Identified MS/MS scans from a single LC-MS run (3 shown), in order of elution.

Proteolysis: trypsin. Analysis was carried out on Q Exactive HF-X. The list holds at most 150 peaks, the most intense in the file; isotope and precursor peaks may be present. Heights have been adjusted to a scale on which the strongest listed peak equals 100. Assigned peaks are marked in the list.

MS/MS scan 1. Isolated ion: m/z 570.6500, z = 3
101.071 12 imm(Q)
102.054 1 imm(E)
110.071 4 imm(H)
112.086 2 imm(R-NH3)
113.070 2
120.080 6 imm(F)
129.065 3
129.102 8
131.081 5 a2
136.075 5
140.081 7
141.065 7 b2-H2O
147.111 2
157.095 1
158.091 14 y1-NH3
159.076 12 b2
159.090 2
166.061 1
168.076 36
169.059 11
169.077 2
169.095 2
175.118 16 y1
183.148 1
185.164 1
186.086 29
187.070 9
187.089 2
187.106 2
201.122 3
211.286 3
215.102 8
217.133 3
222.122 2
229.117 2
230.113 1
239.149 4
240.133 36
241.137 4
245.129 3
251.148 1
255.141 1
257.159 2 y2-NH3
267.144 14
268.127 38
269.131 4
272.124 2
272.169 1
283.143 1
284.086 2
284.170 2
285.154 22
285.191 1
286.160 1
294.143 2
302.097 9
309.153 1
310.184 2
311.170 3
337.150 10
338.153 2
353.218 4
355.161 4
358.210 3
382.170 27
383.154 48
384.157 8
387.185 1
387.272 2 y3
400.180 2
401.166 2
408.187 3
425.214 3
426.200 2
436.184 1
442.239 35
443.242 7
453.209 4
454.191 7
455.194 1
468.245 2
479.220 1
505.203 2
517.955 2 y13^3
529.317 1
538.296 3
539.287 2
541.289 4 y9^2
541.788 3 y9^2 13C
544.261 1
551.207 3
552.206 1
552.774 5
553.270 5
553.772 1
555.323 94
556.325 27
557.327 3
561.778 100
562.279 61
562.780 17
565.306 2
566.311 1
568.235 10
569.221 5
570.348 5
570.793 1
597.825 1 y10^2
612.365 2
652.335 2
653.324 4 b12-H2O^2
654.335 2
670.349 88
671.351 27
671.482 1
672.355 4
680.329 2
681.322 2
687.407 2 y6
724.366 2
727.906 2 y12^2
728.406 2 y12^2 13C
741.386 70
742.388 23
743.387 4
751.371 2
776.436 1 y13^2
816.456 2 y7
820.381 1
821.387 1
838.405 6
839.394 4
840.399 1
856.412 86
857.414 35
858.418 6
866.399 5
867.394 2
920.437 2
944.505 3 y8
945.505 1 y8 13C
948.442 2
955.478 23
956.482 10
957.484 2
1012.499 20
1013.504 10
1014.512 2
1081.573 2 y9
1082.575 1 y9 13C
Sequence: SAPFLIHQESNVIVR
Est. probability: 90%
Elemental formula: C77H124N22O22
Calculated mass: 1708.9261 Da
Precursor error: +1.2 ppm
Backbone bonds with an ion: 9 of 14

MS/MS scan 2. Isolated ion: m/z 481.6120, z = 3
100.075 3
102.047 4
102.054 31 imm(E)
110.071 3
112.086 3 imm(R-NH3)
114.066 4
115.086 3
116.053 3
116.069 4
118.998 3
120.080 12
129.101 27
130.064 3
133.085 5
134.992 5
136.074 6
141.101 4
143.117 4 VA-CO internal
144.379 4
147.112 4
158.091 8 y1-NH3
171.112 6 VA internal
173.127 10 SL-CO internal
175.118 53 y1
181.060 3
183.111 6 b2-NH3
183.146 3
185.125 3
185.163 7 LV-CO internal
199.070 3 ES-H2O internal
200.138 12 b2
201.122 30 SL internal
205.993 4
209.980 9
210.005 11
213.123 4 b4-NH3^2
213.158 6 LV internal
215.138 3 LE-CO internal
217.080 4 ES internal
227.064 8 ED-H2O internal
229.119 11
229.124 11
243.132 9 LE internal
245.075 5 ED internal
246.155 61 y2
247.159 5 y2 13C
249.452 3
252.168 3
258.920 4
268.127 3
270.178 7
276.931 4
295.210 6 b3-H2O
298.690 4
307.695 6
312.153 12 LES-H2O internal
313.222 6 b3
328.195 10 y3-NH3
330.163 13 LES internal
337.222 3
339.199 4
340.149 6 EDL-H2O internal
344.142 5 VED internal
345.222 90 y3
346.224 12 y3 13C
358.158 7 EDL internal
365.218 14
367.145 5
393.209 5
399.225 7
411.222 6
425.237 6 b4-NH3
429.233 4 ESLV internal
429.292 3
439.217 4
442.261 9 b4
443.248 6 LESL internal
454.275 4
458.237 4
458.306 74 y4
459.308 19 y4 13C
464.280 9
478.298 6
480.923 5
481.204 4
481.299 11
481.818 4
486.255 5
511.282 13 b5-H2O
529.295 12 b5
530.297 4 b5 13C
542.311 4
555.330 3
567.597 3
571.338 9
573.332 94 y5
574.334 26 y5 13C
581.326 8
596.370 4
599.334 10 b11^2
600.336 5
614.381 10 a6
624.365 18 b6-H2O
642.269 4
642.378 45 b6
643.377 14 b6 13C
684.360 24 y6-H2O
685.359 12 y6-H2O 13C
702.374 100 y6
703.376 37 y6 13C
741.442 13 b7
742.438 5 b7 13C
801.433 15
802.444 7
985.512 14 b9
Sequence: AKLESLVEDLVAR
Est. probability: 98%
Elemental formula: C63H111N17O21
Calculated mass: 1441.8140 Da
Precursor error: +0.1 ppm
Backbone bonds with an ion: 11 of 12

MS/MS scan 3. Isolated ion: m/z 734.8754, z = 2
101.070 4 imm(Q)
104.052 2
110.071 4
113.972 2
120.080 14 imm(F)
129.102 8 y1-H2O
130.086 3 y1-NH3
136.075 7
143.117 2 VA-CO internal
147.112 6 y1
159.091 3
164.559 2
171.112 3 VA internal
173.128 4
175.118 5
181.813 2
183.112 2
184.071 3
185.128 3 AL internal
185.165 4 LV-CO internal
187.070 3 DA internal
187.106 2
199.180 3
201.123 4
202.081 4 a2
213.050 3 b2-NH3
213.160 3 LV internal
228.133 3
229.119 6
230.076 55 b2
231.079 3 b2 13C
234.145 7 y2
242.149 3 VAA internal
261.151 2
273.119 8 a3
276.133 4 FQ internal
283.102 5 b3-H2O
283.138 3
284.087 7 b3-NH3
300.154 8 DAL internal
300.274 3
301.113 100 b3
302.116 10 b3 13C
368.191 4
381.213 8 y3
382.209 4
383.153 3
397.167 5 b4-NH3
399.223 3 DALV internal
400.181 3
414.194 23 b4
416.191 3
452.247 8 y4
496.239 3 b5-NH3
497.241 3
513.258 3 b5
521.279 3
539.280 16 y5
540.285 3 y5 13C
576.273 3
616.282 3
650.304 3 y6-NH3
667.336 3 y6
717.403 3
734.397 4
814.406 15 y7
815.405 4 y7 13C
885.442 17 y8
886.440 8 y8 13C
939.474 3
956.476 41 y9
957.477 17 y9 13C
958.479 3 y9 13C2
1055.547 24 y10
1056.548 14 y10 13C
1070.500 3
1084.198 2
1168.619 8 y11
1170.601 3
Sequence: NDALVAAFQSAFSK
Est. probability: 99%
Elemental formula: C66H101N17O21
Calculated mass: 1467.7358 Da
Precursor error: +0.3 ppm
Backbone bonds with an ion: 12 of 13